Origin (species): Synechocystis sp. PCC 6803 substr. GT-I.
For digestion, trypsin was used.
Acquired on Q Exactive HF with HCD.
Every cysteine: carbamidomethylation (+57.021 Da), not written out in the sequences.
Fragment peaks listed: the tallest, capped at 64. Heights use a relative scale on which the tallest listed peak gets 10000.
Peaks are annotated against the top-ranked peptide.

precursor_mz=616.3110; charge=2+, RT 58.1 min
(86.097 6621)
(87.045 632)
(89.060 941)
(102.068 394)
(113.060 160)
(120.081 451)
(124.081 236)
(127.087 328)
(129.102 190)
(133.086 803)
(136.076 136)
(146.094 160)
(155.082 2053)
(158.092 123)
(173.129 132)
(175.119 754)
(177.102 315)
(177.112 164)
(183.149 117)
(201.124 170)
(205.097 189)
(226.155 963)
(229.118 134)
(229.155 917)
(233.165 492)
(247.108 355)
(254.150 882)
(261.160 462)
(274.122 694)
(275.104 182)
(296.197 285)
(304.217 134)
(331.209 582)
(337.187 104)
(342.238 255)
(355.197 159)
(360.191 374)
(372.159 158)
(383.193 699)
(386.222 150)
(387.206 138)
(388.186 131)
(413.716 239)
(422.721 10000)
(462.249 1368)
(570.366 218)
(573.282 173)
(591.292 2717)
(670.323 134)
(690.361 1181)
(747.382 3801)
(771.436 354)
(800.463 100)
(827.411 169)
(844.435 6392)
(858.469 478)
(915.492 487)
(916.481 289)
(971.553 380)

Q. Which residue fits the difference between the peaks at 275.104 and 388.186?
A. The separation is 113.082, consistent with leucine or isoleucine (L/I) at residue mass 113.084.

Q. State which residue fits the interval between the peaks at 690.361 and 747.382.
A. That is a gap of 57.021, so it matches glycine (G) (residue mass 57.021).

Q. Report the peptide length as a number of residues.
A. Residue count: 11.

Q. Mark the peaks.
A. {"y1 +R": 175.119, "y3 +GV": 331.209, "y4 +M": 462.249, "y5 +E": 591.292, "y6 +V": 690.361, "y7 +G": 747.382, "y8 +P": 844.435, "y8^2": 422.721, "b2 +[Gln->pyro-Glu]-QY": 275.104, "b3 +I": 388.186, "y1-17": 158.092, "y5-18": 573.282, "y8-17": 827.411, "y8-18^2": 413.716, "a2": 247.108, "a3": 360.191, "int(PG-28)": 127.087, "int(PG)": 155.082, "int(VE-28)": 201.124, "int(VE)": 229.118, "int(PGV)": 254.150, "int(PGVE)": 383.193, "imm L/I": 86.097, "imm Y": 136.076}

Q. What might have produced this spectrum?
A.
1) [Gln->pyro-Glu]-QYIPGVEMGVR - 99%

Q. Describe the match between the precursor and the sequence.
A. The theoretical m/z is 616.3106, which gives an error of +0.6 ppm.